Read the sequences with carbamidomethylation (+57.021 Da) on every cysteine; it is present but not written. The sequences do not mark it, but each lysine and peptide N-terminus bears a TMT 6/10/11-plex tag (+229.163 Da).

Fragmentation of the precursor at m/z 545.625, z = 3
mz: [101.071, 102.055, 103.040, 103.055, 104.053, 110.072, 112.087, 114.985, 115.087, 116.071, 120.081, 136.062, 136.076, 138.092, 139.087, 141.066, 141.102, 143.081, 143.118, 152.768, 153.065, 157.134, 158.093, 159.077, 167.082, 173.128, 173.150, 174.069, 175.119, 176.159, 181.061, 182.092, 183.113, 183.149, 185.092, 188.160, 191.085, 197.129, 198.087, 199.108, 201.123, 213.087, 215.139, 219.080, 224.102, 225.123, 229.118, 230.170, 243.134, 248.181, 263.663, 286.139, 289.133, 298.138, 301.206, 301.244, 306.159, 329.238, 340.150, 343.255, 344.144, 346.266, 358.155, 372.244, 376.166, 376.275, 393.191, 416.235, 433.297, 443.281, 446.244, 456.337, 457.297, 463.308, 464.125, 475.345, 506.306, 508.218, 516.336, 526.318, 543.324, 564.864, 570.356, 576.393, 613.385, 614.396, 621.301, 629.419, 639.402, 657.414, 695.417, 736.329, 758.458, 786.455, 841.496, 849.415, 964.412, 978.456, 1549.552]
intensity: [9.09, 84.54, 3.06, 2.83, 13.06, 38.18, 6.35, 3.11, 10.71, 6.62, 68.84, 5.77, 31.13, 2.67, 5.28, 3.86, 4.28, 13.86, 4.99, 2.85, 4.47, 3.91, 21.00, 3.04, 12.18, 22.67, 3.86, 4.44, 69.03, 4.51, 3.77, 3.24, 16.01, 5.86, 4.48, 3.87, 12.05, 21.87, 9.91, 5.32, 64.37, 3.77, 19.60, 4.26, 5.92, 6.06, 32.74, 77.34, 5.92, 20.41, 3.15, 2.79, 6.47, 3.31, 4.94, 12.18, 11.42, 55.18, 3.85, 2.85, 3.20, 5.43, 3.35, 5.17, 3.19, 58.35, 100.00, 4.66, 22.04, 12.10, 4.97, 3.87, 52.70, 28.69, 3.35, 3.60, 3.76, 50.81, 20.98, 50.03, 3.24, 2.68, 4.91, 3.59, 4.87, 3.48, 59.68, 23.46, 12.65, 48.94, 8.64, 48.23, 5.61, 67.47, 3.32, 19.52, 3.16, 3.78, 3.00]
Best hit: VQSLEIDLDSMR
P(correct): 99%
Mods: only the fixed ones
Formula: C66[13C]4H120N17[15N]O24S
Intensity explained: 67%
Cleavages seen: 10 of 11
Source protein: Keratin, type I cytoskeletal 18 (KRT18, P05783)
Species: Homo sapiens
Measured neutral mass: 1633.853 Da
Order not shown by the fragments: S3-L4
Peak annotations: 175.119 -> y1, 306.159 -> y2, 393.191 -> y3, 508.218 -> y4, 621.301 -> y5, 736.329 -> y6, 849.415 -> y7, 978.456 -> y8, 329.238 -> b1, 457.297 -> b2, 657.414 -> b4, 786.455 -> b5, 158.093 -> y1-NH3, 289.133 -> y2-NH3, 376.166 -> y3-NH3, 526.318 -> b3-H2O, 639.402 -> b4-H2O, 301.244 -> a1, 516.336 -> a3, 629.419 -> a4, 758.458 -> a5, 173.128 -> int SL-CO, 183.113 -> int SL-H2O, 191.085 -> int SM-CO, 201.123 -> int SL, 215.139 -> int LE-CO, 219.080 -> int SM, 225.123 -> int LE-H2O, 229.118 -> int ID, 243.134 -> int LE, 340.150 -> int EID-H2O, 344.144 -> int DLD, 358.155 -> int EID, 101.071 -> imm Q, 102.055 -> imm E, 104.053 -> imm M, 112.087 -> imm R-NH3, 230.170 -> intact tag

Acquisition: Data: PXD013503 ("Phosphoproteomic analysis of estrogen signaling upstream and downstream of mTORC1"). Source organism: Homo sapiens. The sample: strain: MCF-7; material: cells; mixed conditions: estrogen; estrogen plus rapamycin. Recorded on Q Exactive.